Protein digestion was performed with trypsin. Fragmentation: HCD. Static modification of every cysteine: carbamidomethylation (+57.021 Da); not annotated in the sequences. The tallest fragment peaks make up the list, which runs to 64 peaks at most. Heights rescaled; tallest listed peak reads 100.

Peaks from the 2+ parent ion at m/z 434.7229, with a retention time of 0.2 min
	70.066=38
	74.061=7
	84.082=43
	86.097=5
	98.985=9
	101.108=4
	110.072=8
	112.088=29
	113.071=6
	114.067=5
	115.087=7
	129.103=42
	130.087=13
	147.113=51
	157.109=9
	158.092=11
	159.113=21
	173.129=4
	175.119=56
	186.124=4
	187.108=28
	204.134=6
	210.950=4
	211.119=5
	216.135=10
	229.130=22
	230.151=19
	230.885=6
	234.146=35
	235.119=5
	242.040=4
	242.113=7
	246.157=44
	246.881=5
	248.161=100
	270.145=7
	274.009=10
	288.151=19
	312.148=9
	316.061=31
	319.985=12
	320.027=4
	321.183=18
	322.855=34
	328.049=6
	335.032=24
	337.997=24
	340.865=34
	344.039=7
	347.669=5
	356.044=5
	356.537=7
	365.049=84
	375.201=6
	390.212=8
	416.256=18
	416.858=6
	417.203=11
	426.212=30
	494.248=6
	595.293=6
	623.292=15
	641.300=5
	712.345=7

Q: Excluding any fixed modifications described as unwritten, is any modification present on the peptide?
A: No, none to report.

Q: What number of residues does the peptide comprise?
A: Peptide length = 7 residues.

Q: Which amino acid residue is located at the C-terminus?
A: Arginine, R.

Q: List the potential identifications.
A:
#1 RAHEEAR, 99%

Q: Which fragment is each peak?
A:
175.119 → y1
246.157 → y2
375.201 → y3
641.300 → y5
712.345 → y6
494.248 → b4
623.292 → b5
312.148 → b5 2+
347.669 → b6 2+
157.109 → y1-H2O
158.092 → y1-NH3
229.130 → y2-NH3
211.119 → b2-NH3
595.293 → a5
426.212 → precursor-NH3 2+
110.072 → H immonium
112.088 → R-NH3 immonium